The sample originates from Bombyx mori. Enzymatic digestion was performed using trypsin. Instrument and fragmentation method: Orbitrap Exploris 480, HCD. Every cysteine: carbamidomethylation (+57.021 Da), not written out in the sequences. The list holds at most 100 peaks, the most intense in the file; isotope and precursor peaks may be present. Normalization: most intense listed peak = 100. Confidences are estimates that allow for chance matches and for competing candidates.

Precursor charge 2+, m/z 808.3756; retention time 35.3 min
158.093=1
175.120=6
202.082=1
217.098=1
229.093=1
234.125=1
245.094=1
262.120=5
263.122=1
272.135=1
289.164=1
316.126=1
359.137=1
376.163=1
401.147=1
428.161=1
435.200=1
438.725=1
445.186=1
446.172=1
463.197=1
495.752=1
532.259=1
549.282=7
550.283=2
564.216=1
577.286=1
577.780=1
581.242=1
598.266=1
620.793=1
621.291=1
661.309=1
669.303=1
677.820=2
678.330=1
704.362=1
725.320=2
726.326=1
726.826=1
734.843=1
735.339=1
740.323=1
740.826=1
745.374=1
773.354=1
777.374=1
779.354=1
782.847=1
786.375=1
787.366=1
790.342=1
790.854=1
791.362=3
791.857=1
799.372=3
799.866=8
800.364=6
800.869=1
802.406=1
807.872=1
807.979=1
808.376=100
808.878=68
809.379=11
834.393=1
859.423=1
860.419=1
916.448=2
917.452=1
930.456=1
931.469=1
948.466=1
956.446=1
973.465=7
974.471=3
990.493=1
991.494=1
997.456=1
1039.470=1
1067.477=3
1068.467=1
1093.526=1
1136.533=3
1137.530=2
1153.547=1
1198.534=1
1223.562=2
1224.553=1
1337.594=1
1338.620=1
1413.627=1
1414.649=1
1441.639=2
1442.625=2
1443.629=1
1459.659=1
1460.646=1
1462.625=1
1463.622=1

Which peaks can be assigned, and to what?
[(808.376, "prec++"), (808.878, "prec++ 13C"), (809.379, "prec++ 13C2"), (799.866, "prec-NH3++"), (973.465, "y10-NH3+"), (549.282, "y4+"), (175.120, "y1+"), (800.364, "prec-NH3++ 13C"), (262.120, "b2+"), (1136.533, "y11-NH3+"), (1067.477, "b11+"), (974.471, "y10-NH3+ 13C"), (799.372, "prec-H2O++"), (1223.562, "y12-NH3+"), (916.448, "y9-NH3+"), (1441.639, "b14+"), (677.820, "y13++"), (550.283, "y4+ 13C"), (1137.530, "y11-NH3+ 13C"), (376.163, "b3+"), (463.197, "b4+"), (1337.594, "y13-NH3+"), (990.493, "y10+"), (445.186, "b4-H2O+"), (859.423, "y8-NH3+"), (1039.470, "a11+"), (532.259, "y4-NH3+"), (229.093, "NN internal"), (577.286, "y11++"), (802.406, "y7-NH3+"), (1153.547, "y11+"), (917.452, "y9-NH3+ 13C"), (735.339, "y14++ 13C"), (245.094, "b2-NH3+"), (495.752, "y10++"), (620.793, "y12++"), (359.137, "b3-NH3+"), (800.869, "prec-NH3++ 13C2"), (734.843, "y14++"), (446.172, "b4-NH3+"), (991.494, "y10+ 13C"), (669.303, "y13-NH3++"), (272.135, "y2-NH3+"), (234.125, "a2+"), (621.291, "y12++ 13C"), (860.419, "y8-NH3+ 13C"), (289.164, "y2+"), (435.200, "y3-NH3+"), (158.093, "y1-NH3+"), (745.374, "y6-NH3+"), (202.082, "NS internal"), (263.122, "b2+ 13C"), (316.126, "NNS internal"), (438.725, "y8++")]

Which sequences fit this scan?
FNNSYGGGGGRPYNR (high, 99%)

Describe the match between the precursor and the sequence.
Error in ppm: +4.9 (calculated m/z 808.3717).

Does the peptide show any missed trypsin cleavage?
There are none.